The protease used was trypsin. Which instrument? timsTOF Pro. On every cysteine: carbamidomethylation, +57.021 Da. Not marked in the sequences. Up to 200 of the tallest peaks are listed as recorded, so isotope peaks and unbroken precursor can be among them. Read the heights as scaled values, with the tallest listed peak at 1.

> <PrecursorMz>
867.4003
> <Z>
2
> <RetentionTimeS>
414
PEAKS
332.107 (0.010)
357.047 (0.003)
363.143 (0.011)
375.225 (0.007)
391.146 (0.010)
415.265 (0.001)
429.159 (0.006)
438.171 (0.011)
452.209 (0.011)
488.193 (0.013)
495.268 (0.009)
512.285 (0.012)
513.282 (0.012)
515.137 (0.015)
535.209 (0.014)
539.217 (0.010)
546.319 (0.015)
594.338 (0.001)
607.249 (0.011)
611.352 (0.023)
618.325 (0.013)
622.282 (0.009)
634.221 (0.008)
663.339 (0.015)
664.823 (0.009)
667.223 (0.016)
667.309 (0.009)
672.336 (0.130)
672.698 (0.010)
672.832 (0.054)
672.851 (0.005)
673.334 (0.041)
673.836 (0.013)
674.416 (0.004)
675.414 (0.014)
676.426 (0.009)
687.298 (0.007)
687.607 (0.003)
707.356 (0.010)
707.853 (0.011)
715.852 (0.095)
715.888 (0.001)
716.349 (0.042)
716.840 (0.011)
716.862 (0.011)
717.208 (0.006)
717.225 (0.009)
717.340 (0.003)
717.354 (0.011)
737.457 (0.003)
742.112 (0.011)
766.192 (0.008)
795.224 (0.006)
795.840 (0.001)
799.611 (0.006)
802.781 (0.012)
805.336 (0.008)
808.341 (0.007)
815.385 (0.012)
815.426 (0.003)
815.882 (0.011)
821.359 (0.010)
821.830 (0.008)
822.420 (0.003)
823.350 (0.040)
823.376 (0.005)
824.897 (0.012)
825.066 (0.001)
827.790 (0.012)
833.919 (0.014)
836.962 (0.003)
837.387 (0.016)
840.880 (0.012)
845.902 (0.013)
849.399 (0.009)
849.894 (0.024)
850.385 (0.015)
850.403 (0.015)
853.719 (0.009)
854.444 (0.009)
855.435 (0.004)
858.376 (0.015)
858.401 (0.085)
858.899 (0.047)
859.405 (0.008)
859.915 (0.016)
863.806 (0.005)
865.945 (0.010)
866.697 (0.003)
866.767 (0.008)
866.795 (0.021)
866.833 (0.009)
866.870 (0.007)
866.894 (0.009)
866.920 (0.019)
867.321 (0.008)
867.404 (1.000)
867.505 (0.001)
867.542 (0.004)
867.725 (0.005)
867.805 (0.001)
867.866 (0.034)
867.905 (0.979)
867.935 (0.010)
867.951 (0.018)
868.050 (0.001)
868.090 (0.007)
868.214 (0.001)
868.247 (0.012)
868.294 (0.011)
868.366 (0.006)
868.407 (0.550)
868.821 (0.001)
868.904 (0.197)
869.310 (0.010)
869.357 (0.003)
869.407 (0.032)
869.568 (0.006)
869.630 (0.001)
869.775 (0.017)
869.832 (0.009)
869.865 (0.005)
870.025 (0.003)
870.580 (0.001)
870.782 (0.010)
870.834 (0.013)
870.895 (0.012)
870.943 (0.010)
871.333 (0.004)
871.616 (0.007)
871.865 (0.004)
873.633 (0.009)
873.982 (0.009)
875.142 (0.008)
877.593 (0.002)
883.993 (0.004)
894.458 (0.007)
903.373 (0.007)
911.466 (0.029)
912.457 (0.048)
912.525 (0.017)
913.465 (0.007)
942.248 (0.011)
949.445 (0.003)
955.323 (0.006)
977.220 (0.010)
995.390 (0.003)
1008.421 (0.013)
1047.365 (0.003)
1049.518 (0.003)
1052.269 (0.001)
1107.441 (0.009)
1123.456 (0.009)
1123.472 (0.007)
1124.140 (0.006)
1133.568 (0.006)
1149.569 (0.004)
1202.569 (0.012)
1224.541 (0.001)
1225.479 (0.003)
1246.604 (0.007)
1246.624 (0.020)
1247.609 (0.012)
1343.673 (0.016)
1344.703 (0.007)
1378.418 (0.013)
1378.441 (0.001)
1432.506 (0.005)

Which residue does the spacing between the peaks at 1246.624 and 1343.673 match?
They sit 97.049 apart, and that matches proline (P) (residue mass 97.053).

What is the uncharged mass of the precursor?
It is 1732.786 Da, since (m/z − 1.00728) × 2 gives that value.

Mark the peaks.
375.225 is y3; 512.285 is y4; 611.352 is y5; 854.444 is y7; 911.466 is y8; 1149.569 is y10; 1246.624 is y11; 1343.673 is y12; 672.336 is y12(2+); 715.852 is y13(2+); 391.146 is b4; 488.193 is b5; 823.350 is b8; 1008.421 is b10; 1123.472 is b11; 495.268 is y4-17; 594.338 is y5-17; 894.458 is y8-17; 663.339 is y12-18(2+); 707.356 is y13-17(2+); 815.385 is y15-17(2+); 805.336 is b8-18; 858.401 is parent-18(2+); 867.404 is parent(2+); 438.171 is internal HGQD; 672.832 is y12(2+)+i; 673.334 is y12(2+)+2i; 673.836 is y12(2+)+3i; 707.853 is y13-17(2+)+i; 716.349 is y13(2+)+i; 815.882 is y15-17(2+)+i; 858.899 is parent-18(2+)+i; 859.405 is parent-18(2+)+2i

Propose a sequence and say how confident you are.
#1 STDSPPTHGQDVHVTR (prob. 99%)

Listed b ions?
b4, b5, b8, b10 and b11.

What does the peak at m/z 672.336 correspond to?
That's y12(2+) at m/z 672.336, in other words the last 12 residues (PPTHGQDVHVTR), charge 2+.

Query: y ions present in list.
y3, y4, y5, y7, y8, y10, y11, y12 and y13.

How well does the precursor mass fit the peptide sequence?
The calculated value is m/z 867.4137, and the resulting error is -15.5 ppm.